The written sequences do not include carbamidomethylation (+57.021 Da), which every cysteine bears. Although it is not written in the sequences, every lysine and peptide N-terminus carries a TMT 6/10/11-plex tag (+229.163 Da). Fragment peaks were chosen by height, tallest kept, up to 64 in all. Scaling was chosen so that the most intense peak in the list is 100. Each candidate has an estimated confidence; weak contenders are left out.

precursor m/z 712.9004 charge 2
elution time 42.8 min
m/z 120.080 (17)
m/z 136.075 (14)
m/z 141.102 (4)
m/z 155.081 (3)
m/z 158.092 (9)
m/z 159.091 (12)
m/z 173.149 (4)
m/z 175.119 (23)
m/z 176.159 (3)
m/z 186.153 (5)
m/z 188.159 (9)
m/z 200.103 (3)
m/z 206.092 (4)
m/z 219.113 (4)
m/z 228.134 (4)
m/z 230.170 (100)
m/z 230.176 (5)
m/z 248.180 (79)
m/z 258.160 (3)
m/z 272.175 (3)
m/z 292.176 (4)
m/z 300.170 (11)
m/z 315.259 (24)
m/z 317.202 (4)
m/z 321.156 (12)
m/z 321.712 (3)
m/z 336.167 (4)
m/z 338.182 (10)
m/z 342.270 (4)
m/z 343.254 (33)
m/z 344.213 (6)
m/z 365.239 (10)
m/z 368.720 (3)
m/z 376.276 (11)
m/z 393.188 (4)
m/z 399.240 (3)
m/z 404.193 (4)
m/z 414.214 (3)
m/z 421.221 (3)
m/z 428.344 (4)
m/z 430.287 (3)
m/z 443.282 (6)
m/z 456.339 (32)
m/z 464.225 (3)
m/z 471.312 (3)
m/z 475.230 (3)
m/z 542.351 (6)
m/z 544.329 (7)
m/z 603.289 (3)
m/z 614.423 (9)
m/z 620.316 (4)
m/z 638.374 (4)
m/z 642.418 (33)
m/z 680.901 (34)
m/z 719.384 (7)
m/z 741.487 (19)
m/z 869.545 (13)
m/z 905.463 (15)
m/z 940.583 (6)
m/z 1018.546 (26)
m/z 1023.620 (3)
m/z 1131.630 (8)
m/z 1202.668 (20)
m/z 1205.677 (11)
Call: ILWVQAM(+15.99)YR
Probability correct: 99%
Mods: oxidation on M7
Formula: C64[13C]4H106N15[15N]O15S
Precursor mass error: +1.0 ppm
Stretches of unproven order: none
Labelled peaks:
m/z 120.080 (17) unknown
m/z 136.075 (14) imm. Y
m/z 141.102 (4) unknown
m/z 155.081 (3) unknown
m/z 158.092 (9) y1-NH3
m/z 159.091 (12) imm. W
m/z 173.149 (4) unknown
m/z 175.119 (23) y1
m/z 176.159 (3) unknown
m/z 186.153 (5) unknown
m/z 188.159 (9) unknown
m/z 200.103 (3) unknown
m/z 206.092 (4) unknown
m/z 219.113 (4) unknown
m/z 228.134 (4) unknown
m/z 230.170 (100) tag ion
m/z 230.176 (5) unknown
m/z 248.180 (79) unknown
m/z 258.160 (3) unknown
m/z 272.175 (3) unknown
m/z 292.176 (4) unknown
m/z 300.170 (11) unknown
m/z 315.259 (24) a1
m/z 317.202 (4) unknown
m/z 321.156 (12) y2-NH3
m/z 321.712 (3) unknown
m/z 336.167 (4) unknown
m/z 338.182 (10) y2
m/z 342.270 (4) unknown
m/z 343.254 (33) b1
m/z 344.213 (6) unknown
m/z 365.239 (10) unknown
m/z 368.720 (3) unknown
m/z 376.276 (11) unknown
m/z 393.188 (4) unknown
m/z 399.240 (3) internal-LWV
m/z 404.193 (4) unknown
m/z 414.214 (3) internal-WVQ
m/z 421.221 (3) y3-CH4SO
m/z 428.344 (4) a2
m/z 430.287 (3) unknown
m/z 443.282 (6) unknown
m/z 456.339 (32) b2
m/z 464.225 (3) unknown
m/z 471.312 (3) unknown
m/z 475.230 (3) unknown
m/z 542.351 (6) unknown
m/z 544.329 (7) unknown
m/z 603.289 (3) unknown
m/z 614.423 (9) a3
m/z 620.316 (4) y5-CH4SO
m/z 638.374 (4) unknown
m/z 642.418 (33) b3
m/z 680.901 (34) precursor-CH4SO 2+
m/z 719.384 (7) y6-CH4SO
m/z 741.487 (19) b4
m/z 869.545 (13) b5
m/z 905.463 (15) y7-CH4SO
m/z 940.583 (6) b6
m/z 1018.546 (26) y8-CH4SO
m/z 1023.620 (3) b7-CH4SO
m/z 1131.630 (8) unknown
m/z 1202.668 (20) unknown
m/z 1205.677 (11) unknown

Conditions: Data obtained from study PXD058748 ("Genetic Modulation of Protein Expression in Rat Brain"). Species: Rattus norvegicus. Conditions of this sample: material: whole brain. The enzyme used for digestion was trypsin. MS/MS on Orbitrap Fusion, fragmentation by HCD.